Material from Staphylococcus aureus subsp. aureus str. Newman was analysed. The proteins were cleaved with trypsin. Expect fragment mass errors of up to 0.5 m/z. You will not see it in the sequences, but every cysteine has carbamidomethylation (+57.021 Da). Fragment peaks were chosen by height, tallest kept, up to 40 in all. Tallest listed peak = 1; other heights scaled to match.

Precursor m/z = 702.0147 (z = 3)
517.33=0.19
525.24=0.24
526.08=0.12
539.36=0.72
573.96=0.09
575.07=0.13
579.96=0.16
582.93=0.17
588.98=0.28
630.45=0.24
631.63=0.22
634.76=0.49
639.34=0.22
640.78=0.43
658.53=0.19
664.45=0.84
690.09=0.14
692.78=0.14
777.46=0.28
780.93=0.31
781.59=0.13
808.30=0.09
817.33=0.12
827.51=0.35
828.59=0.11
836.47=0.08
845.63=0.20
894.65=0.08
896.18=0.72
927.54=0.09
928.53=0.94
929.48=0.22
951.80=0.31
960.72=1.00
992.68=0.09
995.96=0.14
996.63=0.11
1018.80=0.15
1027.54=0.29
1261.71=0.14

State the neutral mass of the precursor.
It comes to 2103.022 Da, via (m/z − 1.00728) × 3.

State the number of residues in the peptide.
Residue count: 18.

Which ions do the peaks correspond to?
517.33 -> y5; 664.45 -> y6; 827.51 -> y7; 928.53 -> y8; 1027.54 -> y9; 582.93 -> y10(2+); 1261.71 -> y11; 780.93 -> y13(2+); 845.63 -> y14(2+); 896.18 -> y15(2+); 995.96 -> y17(2+); 539.36 -> b9(2+); 588.98 -> b10(2+); 639.34 -> b11(2+); 836.47 -> y14-18(2+); 579.96 -> b10-18(2+); 630.45 -> b11-18(2+); 894.65 -> b15-18(2+); 573.96 -> b14(3+) or y10-18(2+); 640.78 -> y16(3+) or b17(3+); 960.72 -> y16(2+) or b17(2+); 828.59 -> y7 13C; 929.48 -> y8 13C

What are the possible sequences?
IAETEK[Label:13C(6)15N(2)]YPHVTYFMSGGR[Label:13C(6)15N(4)], high

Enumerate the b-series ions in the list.
b9, b10 and b11.

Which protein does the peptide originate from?
2,3-bisphosphoglycerate-independent phosphoglycerate mutase (gpmI, P64269), residues 325 to 342.